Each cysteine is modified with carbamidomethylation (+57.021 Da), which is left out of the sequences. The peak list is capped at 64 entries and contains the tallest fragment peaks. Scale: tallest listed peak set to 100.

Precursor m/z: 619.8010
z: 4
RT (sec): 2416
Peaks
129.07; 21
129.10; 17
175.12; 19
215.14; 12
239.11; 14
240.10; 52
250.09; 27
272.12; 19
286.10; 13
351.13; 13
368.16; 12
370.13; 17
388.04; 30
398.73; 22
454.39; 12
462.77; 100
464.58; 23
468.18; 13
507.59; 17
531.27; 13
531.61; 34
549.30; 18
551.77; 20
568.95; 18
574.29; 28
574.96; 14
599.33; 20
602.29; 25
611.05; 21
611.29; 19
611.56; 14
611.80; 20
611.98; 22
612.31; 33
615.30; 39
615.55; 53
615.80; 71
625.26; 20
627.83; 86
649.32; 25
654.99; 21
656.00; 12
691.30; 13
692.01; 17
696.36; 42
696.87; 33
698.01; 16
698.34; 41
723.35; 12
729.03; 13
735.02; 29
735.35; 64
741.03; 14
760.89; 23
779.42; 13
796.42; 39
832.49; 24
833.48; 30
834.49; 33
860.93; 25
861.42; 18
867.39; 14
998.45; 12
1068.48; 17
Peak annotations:
175.12,y1 +R
398.73,y7(2+)
462.77,y8(2+) +K
599.33,y11(2+) +TGD
627.83,y12(2+) +G
696.36,y13(2+) +H
464.58,y13(3+)
760.89,y14(2+) +E
507.59,y14(3+)
796.42,y15(2+) +A
531.27,y15(3+)
860.93,y16(2+) +E
574.29,y16(3+)
611.98,y17(3+) +L
654.99,y18(3+) +E
698.01,y19(3+) +E
779.42,y7-NH3
239.11,b2-H2O
240.10,b2-NH3
368.16,b3-NH3
625.26,b5-H2O
867.39,b7-H2O
615.30,prec-H2O(4+)
615.55,prec-NH3(4+)
612.31,y17(3+)+i
615.80,prec-NH3(4+)+i
Best candidate: QQQEELEAEHGTGDKPAAPRER
Probability correct: 99%
PTMs: none; Intensity explained: 51%; Bonds covered: 12 of 21; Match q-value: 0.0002; Protein's organism: Homo sapiens

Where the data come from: The sample under study is from Homo sapiens. The sample: strain: HEK293T; material: cells; genotype: 3x-FLAG-viperin overexpression; treatment: anti-FLAG pull-down; extract: anti-FLAG immunoprecipitation. Proteolysis was carried out with trypsin. Which instrument and fragmentation? Orbitrap Fusion and HCD.